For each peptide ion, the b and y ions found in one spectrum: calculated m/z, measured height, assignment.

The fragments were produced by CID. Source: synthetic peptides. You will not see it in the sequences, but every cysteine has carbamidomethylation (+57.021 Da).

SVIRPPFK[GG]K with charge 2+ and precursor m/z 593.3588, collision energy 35
[187.11, 6] [b(2)]
[228.65, 3] [b(4)²⁺]
[277.18, 1] [b(5)²⁺]
[300.19, 3] [b(3)]
[317.19, 1] [y(4)²⁺]
[365.72, 1] [y(5)²⁺]
[389.25, 14] [y(2)]
[443.77, 8] [y(6)²⁺]
[456.29, 100] [b(4)]
[500.31, 27] [y(7)²⁺]
[520.31, 18] [b(8)²⁺]
[536.32, 60] [y(3)]
[549.84, 6] [y(8)²⁺]
[553.35, 6] [b(5)]
[633.37, 5] [y(4)]
[650.40, 2] [b(6)]
[730.42, 86] [y(5)]
[797.47, 53] [b(7)]
[886.53, 13] [y(6)]
[999.61, 15] [y(7)]
[1039.60, 47] [b(8)]

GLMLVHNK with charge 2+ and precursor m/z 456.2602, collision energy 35
[147.11, 6] [y(1)]
[171.11, 14] [b(2)]
[249.15, 3] [y(4)²⁺]
[261.16, 53] [y(2)]
[302.15, 35] [b(3)]
[305.69, 3] [y(5)²⁺]
[326.19, 4] [b(6)²⁺]
[371.21, 100] [y(6)²⁺]
[383.21, 5] [b(7)²⁺]
[398.21, 65] [y(3)]
[415.24, 21] [b(4)]
[427.75, 31] [y(7)²⁺]
[497.28, 81] [y(4)]
[514.31, 18] [b(5)]
[610.37, 92] [y(5)]
[651.36, 41] [b(6)]
[741.41, 59] [y(6)]
[765.41, 10] [b(7)]

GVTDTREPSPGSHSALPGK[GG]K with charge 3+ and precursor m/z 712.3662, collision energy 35
[258.14, 1] [b(3)]
[373.17, 3] [b(4)]
[389.25, 6] [y(2)]
[428.71, 3] [b(8)²⁺]
[446.27, 7] [y(3)]
[474.22, 2] [b(5)]
[476.27, 14] [y(8)²⁺]
[519.79, 6] [y(9)²⁺]
[520.75, 2] [b(10)²⁺]
[543.32, 100] [y(4)]
[548.30, 2] [y(10)²⁺]
[549.26, 2] [b(11)²⁺]
[592.78, 3] [b(12)²⁺]
[596.83, 59] [y(11)²⁺]
[630.32, 8] [b(6)]
[640.34, 5] [y(12)²⁺]
[656.41, 23] [y(5)]
[661.31, 25] [b(13)²⁺]
[688.87, 22] [y(13)²⁺]
[704.83, 8] [b(14)²⁺]
[727.45, 27] [y(6)]
[740.34, 42] [b(15)²⁺]
[753.39, 1] [y(14)²⁺]
[759.36, 33] [b(7)]
[796.89, 52] [b(16)²⁺]
[814.48, 49] [y(7)]
[831.44, 3] [y(15)²⁺]
[845.41, 3] [b(17)²⁺]
[856.42, 4] [b(8)]
[873.92, 11] [b(18)²⁺]
[881.96, 9] [y(16)²⁺]
[939.48, 9] [y(17)²⁺]
[943.45, 30] [b(9)]
[951.54, 7] [y(8)]
[990.00, 16] [y(18)²⁺]
[994.99, 12] [b(19)²⁺]
[1038.57, 1] [y(9)]
[1040.50, 1] [b(10)]
[1095.59, 2] [y(10)]
[1097.52, 6] [b(11)]
[1184.55, 13] [b(12)]
[1192.64, 2] [y(11)]
[1321.61, 1] [b(13)]
[1592.77, 3] [b(16)]

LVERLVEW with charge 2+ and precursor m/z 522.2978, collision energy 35
[205.10, 40] [y(1)]
[213.16, 11] [b(2)]
[334.14, 26] [y(2)]
[342.20, 3] [b(3)]
[351.70, 5] [y(5)²⁺]
[355.73, 2] [b(6)²⁺]
[420.25, 11] [b(7)²⁺]
[433.21, 8] [y(3)]
[465.76, 2] [y(7)²⁺]
[498.30, 6] [b(4)]
[546.29, 2] [y(4)]
[611.39, 13] [b(5)]
[702.39, 4] [y(5)]
[710.46, 97] [b(6)]
[831.44, 38] [y(6)]
[839.50, 100] [b(7)]
[930.50, 2] [y(7)]

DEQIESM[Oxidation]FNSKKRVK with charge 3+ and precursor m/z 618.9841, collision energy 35
[245.08, 11] [b(2)]
[246.18, 1] [y(2)]
[373.14, 20] [b(3)]
[402.28, 1] [y(3)]
[430.28, 2] [y(7)²⁺]
[486.22, 7] [b(4)]
[503.81, 5] [y(8)²⁺]
[530.38, 2] [y(4)]
[577.33, 7] [y(9)²⁺]
[620.85, 1] [y(10)²⁺]
[685.37, 100] [y(11)²⁺]
[702.29, 1] [b(6)]
[741.91, 95] [y(12)²⁺]
[805.94, 56] [y(13)²⁺]
[854.92, 2] [b(14)²⁺]

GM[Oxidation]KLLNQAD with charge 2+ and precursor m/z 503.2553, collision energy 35
[205.08, 19] [y(2)]
[333.16, 21] [b(3)]
[401.23, 6] [y(7)²⁺]
[436.74, 61] [b(8)²⁺]
[446.24, 15] [b(4)]
[447.18, 96] [y(4)]
[474.74, 2] [y(8)²⁺]
[559.33, 100] [b(5)]
[560.27, 66] [y(5)]
[673.37, 30] [b(6)]
[801.45, 32] [y(7)]
[872.47, 2] [b(8)]

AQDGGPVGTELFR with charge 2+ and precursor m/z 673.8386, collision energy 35
[200.10, 4] [b(2)]
[315.13, 7] [b(3)]
[322.19, 9] [y(2)]
[372.15, 2] [b(4)]
[411.23, 2] [y(7)²⁺]
[429.17, 7] [b(5)]
[435.27, 9] [y(3)]
[459.76, 2] [y(8)²⁺]
[526.23, 1] [b(6)]
[564.31, 11] [y(4)]
[574.29, 6] [y(11)²⁺]
[625.29, 30] [b(7)]
[638.32, 4] [y(12)²⁺]
[665.36, 64] [y(5)]
[722.38, 100] [y(6)]
[783.36, 3] [b(9)]
[821.45, 3] [y(7)]
[912.41, 3] [b(10)]
[918.50, 39] [y(8)]
[975.53, 14] [y(9)]
[1025.49, 4] [b(11)]
[1032.55, 23] [y(10)]
[1147.57, 51] [y(11)]
[1172.56, 5] [b(12)]

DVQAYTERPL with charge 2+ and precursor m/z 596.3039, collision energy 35
[215.10, 4] [b(2)]
[229.15, 46] [y(2)]
[343.16, 11] [b(3)]
[385.26, 16] [y(3)]
[414.20, 18] [b(4)]
[425.23, 2] [y(7)²⁺]
[482.23, 15] [b(8)²⁺]
[489.26, 65] [y(8)²⁺]
[514.30, 22] [y(4)]
[530.76, 99] [b(9)²⁺]
[538.79, 20] [y(9)²⁺]
[577.26, 34] [b(5)]
[615.35, 42] [y(5)]
[678.31, 12] [b(6)]
[778.41, 37] [y(6)]
[807.35, 9] [b(7)]
[849.45, 26] [y(7)]
[963.45, 100] [b(8)]
[977.51, 6] [y(8)]
[1060.51, 3] [b(9)]

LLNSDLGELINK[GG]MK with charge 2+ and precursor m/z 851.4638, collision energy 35
[278.15, 5] [y(2)]
[341.22, 5] [b(3)]
[428.25, 6] [b(4)]
[520.29, 15] [y(3)]
[523.79, 18] [y(8)²⁺]
[543.28, 19] [b(5)]
[580.33, 4] [y(9)²⁺]
[634.33, 86] [y(4)]
[637.84, 13] [y(10)²⁺]
[656.36, 20] [b(6)]
[681.36, 10] [y(11)²⁺]
[713.38, 9] [b(7)]
[738.38, 57] [y(12)²⁺]
[747.42, 53] [y(5)]
[778.41, 11] [b(13)²⁺]
[794.92, 74] [y(13)²⁺]
[842.43, 64] [b(8)]
[860.50, 37] [y(6)]
[955.51, 13] [b(9)]
[989.54, 27] [y(7)]
[1046.57, 100] [y(8)]
[1068.59, 20] [b(10)]
[1159.65, 45] [y(9)]
[1182.64, 10] [b(11)]
[1274.68, 27] [y(10)]
[1361.71, 25] [y(11)]
[1424.77, 8] [b(12)]
[1475.75, 8] [y(12)]
[1555.81, 14] [b(13)]

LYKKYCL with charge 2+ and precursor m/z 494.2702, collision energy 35
[277.15, 11] [b(2)]
[292.13, 7] [y(2)]
[356.20, 9] [y(5)²⁺]
[405.25, 2] [b(3)]
[428.72, 11] [b(6)²⁺]
[437.73, 100] [y(6)²⁺]
[455.20, 4] [y(3)]
[533.34, 3] [b(4)]
[583.29, 19] [y(4)]
[696.41, 5] [b(5)]
[711.39, 80] [y(5)]
[856.44, 3] [b(6)]
[874.45, 14] [y(6)]

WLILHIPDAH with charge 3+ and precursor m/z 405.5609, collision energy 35
[156.08, 7] [y(1)]
[220.10, 6] [y(4)²⁺]
[227.11, 37] [y(2)]
[276.64, 11] [y(5)²⁺]
[300.17, 30] [b(2)]
[332.20, 12] [b(5)²⁺]
[342.14, 2] [y(3)]
[345.17, 10] [y(6)²⁺]
[388.74, 33] [b(6)²⁺]
[401.71, 1] [y(7)²⁺]
[413.25, 2] [b(3)]
[439.19, 88] [y(4)]
[458.26, 100] [y(8)²⁺]
[494.78, 12] [b(8)²⁺]
[514.80, 74] [y(9)²⁺]
[530.30, 2] [b(9)²⁺]
[552.28, 12] [y(5)]
[663.40, 16] [b(5)]
[689.34, 5] [y(6)]
[776.48, 2] [b(6)]
[802.42, 2] [y(7)]

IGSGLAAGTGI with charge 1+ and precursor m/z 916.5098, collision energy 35
[418.23, 16] [y(5)]
[428.25, 6] [b(5)]
[489.27, 50] [y(6)]
[499.29, 34] [b(6)]
[570.32, 69] [b(7)]
[602.35, 9] [y(7)]
[627.35, 28] [b(8)]
[659.37, 16] [y(8)]
[728.39, 97] [b(9)]
[746.40, 22] [y(9)]
[785.42, 100] [b(10)]
[803.43, 25] [y(10)]

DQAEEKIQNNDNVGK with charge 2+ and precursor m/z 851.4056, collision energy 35
[244.09, 6] [b(2)]
[303.20, 6] [y(3)]
[315.13, 9] [b(3)]
[417.25, 27] [y(4)]
[444.17, 11] [b(4)]
[444.71, 4] [y(8)²⁺]
[471.73, 2] [b(8)²⁺]
[501.25, 1] [y(9)²⁺]
[532.27, 11] [y(5)]
[565.30, 6] [y(10)²⁺]
[573.22, 19] [b(5)]
[585.77, 2] [b(10)²⁺]
[629.82, 16] [y(11)²⁺]
[643.29, 4] [b(11)²⁺]
[646.32, 19] [y(6)]
[694.34, 16] [y(12)²⁺]
[700.31, 9] [b(12)²⁺]
[701.31, 15] [b(6)]
[729.86, 38] [y(13)²⁺]
[749.84, 13] [b(13)²⁺]
[760.36, 48] [y(7)]
[778.35, 2] [b(14)²⁺]
[793.89, 100] [y(14)²⁺]
[814.39, 55] [b(7)]
[888.42, 42] [y(8)]
[942.45, 27] [b(8)]
[1001.50, 58] [y(9)]
[1056.50, 10] [b(9)]
[1129.60, 33] [y(10)]
[1170.54, 8] [b(10)]
[1258.64, 26] [y(11)]
[1285.57, 37] [b(11)]
[1387.68, 5] [y(12)]
[1399.61, 5] [b(12)]
[1458.72, 5] [y(13)]
[1498.68, 19] [b(13)]
[1555.70, 5] [b(14)]

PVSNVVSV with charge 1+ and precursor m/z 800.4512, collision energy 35
[284.16, 6] [b(3)]
[398.20, 16] [b(4)]
[497.27, 75] [b(5)]
[517.30, 5] [y(5)]
[596.34, 100] [b(6)]
[604.33, 3] [y(6)]
[683.37, 30] [b(7)]